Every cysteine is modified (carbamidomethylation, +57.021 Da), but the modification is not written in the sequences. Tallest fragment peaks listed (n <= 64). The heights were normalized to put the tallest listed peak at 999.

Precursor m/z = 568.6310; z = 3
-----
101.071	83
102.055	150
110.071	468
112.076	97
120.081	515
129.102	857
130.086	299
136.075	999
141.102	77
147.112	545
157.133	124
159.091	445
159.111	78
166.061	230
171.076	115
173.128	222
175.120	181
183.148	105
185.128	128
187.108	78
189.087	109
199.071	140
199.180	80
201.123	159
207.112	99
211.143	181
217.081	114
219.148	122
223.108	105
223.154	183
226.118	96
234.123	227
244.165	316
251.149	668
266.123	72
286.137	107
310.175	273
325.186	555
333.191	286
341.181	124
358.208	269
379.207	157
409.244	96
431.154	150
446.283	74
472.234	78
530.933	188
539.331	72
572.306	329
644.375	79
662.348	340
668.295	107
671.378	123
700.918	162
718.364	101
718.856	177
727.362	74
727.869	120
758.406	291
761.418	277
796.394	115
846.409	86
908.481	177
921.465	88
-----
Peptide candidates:
1) LHQSSDKFVSELWK: 99%
PTMs: none; Elemental formula: C78H118N20O23; Calculated monoisotopic mass: 1702.8679 Da; Mass error: +1.9 ppm; Explained intensity: 47%; Backbone bonds with an ion: 9 of 13; From protein: Myosin-9 (MYH9, P35579); Protein's organism: Homo sapiens; Precursor neutral mass: 1702.871 Da; Cleavage: one end was not made by the enzyme; Order taken from the database: S4-D6, S10-L12
Fragment matches:
-----
101.071	83 immonium Q
102.055	150 immonium E
110.071	468 immonium H
112.076	97 ?
120.081	515 immonium F
129.102	857 y1-H2O+
130.086	299 y1-NH3+
136.075	999 ?
141.102	77 ?
147.112	545 y1+
157.133	124 ?
159.091	445 immonium W
159.111	78 ?
166.061	230 ?
171.076	115 ?
173.128	222 ?
175.120	181 ?
183.148	105 ?
185.128	128 ?
187.108	78 ?
189.087	109 ?
199.071	140 ?
199.180	80 ?
201.123	159 ?
207.112	99 ?
211.143	181 ?
217.081	114 ?
219.148	122 ?
223.108	105 ?
223.154	183 a2+
226.118	96 ?
234.123	227 ?
244.165	316 ?
251.149	668 b2+
266.123	72 ?
286.137	107 ?
310.175	273 ?
325.186	555 ?
333.191	286 y2+
341.181	124 ?
358.208	269 ?
379.207	157 b3+
409.244	96 ?
431.154	150 ?
446.283	74 ?
472.234	78 b8++
530.933	188 y13+++
539.331	72 ?
572.306	329 ?
644.375	79 ?
662.348	340 y5+
668.295	107 b6+
671.378	123 ?
700.918	162 ?
718.364	101 y12-H2O++
718.856	177 y12-NH3++
727.362	74 y12++
727.869	120 y12++ isotope
758.406	291 ?
761.418	277 y6+
796.394	115 b7+
846.409	86 ?
908.481	177 y7+
921.465	88 ?
-----

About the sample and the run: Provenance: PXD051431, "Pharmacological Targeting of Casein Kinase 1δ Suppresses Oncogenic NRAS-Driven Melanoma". The biological source of the sample is Homo sapiens. The sample: material: cells; treatment: bait: FLAG-S-USP46; extract: tandem affinity purification (anti-FLAG then S-protein). enzyme=trypsin. Instrument: Q Exactive, HCD.